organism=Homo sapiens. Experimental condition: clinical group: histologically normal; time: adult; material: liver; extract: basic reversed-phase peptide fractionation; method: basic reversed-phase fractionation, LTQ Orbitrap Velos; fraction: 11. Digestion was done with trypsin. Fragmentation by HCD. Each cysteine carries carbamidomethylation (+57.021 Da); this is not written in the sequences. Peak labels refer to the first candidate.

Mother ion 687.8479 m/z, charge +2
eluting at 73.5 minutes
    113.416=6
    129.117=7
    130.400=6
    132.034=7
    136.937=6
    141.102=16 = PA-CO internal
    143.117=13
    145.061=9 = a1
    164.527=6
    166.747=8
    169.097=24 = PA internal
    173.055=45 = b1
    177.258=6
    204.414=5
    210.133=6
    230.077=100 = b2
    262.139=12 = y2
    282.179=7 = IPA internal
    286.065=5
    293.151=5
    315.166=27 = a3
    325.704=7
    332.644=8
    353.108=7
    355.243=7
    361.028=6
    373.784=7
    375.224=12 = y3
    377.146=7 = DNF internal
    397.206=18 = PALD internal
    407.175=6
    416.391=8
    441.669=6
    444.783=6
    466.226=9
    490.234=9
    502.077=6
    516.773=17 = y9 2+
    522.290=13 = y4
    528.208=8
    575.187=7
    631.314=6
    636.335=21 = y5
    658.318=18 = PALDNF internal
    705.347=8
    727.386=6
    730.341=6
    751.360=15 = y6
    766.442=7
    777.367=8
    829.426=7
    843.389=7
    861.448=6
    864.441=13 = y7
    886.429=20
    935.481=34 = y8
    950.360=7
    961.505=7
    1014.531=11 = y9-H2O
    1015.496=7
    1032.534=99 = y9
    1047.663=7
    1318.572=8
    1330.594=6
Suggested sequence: [Carbamyl]-EGIPALDNFLDK
Confidence in the match: 99%
Also possible: none close
Mods: carbamylation on the N-terminus | Chemical formula: C61H95N15O21 | Precursor mass error: -1.1 ppm | Species: Homo sapiens | Order taken from the database: D11-K12